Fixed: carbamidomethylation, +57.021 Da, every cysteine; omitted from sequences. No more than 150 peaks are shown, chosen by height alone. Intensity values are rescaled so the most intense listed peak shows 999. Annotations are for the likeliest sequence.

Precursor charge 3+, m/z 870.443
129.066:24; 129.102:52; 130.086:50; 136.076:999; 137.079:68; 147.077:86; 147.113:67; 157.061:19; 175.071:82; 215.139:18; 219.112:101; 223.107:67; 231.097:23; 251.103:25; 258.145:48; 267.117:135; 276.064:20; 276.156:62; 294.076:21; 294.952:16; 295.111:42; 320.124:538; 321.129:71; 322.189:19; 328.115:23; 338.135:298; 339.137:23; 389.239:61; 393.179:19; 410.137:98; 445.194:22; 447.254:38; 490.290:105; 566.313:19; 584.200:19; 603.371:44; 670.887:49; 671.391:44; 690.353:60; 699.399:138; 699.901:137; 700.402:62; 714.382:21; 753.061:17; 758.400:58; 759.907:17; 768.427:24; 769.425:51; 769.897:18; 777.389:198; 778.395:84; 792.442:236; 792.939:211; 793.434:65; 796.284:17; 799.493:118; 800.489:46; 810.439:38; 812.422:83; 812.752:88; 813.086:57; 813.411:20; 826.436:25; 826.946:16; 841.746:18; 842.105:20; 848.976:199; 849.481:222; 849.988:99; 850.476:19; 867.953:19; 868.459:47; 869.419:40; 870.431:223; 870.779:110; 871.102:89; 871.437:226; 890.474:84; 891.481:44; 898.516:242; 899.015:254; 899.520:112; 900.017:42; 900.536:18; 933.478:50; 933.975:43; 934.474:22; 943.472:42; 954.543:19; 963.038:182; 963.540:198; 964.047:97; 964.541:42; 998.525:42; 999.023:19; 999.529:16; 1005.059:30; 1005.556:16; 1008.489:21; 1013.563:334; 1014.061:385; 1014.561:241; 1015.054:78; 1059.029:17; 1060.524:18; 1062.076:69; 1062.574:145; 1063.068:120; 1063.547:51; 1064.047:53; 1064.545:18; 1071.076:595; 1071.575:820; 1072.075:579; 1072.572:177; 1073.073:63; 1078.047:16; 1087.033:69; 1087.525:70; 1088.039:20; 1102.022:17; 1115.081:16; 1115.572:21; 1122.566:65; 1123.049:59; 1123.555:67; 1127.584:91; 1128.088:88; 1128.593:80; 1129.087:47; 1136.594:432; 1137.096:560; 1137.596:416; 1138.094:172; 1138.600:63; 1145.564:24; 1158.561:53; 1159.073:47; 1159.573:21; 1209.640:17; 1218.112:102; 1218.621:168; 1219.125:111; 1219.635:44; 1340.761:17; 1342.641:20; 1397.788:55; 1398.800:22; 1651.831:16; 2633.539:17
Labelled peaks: 147.11 -> y1 +K, 276.16 -> y2 +E, 389.24 -> y3 +L, 490.29 -> y4 +T, 603.37 -> y5 +L, 799.49 -> y7 +PV, 900.54 -> y8 +T, 1340.76 -> y11 +HRF, 670.89 -> y11²⁺, 1397.79 -> y12 +G, 699.40 -> y12²⁺, 792.44 -> y13²⁺ +W, 848.98 -> y14²⁺ +L, 898.52 -> y15²⁺ +V, 963.04 -> y16²⁺ +E, 1013.56 -> y17²⁺ +T, 1071.08 -> y18²⁺ +D, 1136.59 -> y19²⁺ +M, 1218.11 -> y20²⁺ +Y, 812.42 -> y20³⁺, 175.07 -> b2 +SS, 338.14 -> b3 +Y, 584.20 -> b5 +MD, 1060.52 -> b18²⁺, 129.10 -> y1-H2O, 130.09 -> y1-NH3, 258.15 -> y2-H2O, 1005.06 -> y17-NH3²⁺, 1062.08 -> y18-H2O²⁺, 1062.57 -> y18-NH3²⁺, 1127.58 -> y19-H2O²⁺, 157.06 -> b2-H2O, 320.12 -> b3-H2O, 796.28 -> b7-H2O, 1102.02 -> b19-H2O²⁺, 147.08 -> a2, 215.14 -> LT internal, 223.11 -> SY-CO internal, 231.10 -> TE internal, 251.10 -> SY internal, 267.12 -> YM-CO internal, 295.11 -> YM internal, 410.14 -> YMD internal, 445.19 -> DTEV internal, 136.08 -> imm. Y, 137.08 -> imm. Y 13C, 321.13 -> b3-H2O 13C, 339.14 -> b3 13C, 671.39 -> y11²⁺ 13C, 699.90 -> y12²⁺ 13C, 700.40 -> y12²⁺ 13C2, 792.94 -> y13²⁺ 13C, 800.49 -> y7 13C, 812.75 -> y20³⁺ 13C, 813.09 -> y20³⁺ 13C2, 849.48 -> y14²⁺ 13C, 849.99 -> y14²⁺ 13C2, 899.02 -> y15²⁺ 13C, 899.52 -> y15²⁺ 13C2, 900.02 -> y15²⁺ 13C3, 963.54 -> y16²⁺ 13C, 964.05 -> y16²⁺ 13C2, 964.54 -> y16²⁺ 13C3, 1005.56 -> y17-NH3²⁺ 13C, 1014.06 -> y17²⁺ 13C, 1014.56 -> y17²⁺ 13C2, 1015.05 -> y17²⁺ 13C3, 1063.07 -> y18-NH3²⁺ 13C, 1071.58 -> y18²⁺ 13C, 1072.08 -> y18²⁺ 13C2, 1072.57 -> y18²⁺ 13C3, 1128.09 -> y19-H2O²⁺ 13C, 1128.59 -> y19-H2O²⁺ 13C2, 1129.09 -> y19-H2O²⁺ 13C3, 1137.10 -> y19²⁺ 13C, 1137.60 -> y19²⁺ 13C2, 1138.09 -> y19²⁺ 13C3, 1218.62 -> y20²⁺ 13C, 1219.13 -> y20²⁺ 13C2, 1219.64 -> y20²⁺ 13C3, 1398.80 -> y12 13C
Proposed peptides:
1) SSYMDTEVLWGHRFTPVLTLEK | 0.99
Modifications: none
Matched intensity: 80%
Bond coverage: 17 of 21
From protein: G protein-activated inward rectifier potassium channel 4 (KCNJ5, P48544)
Neutral mass: 2608.307 Da
Residues the ladder does not order: H12-F14, P16-V17

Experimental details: Species sampled: Homo sapiens. The peptides result from digestion with trypsin. Fragmented by HCD.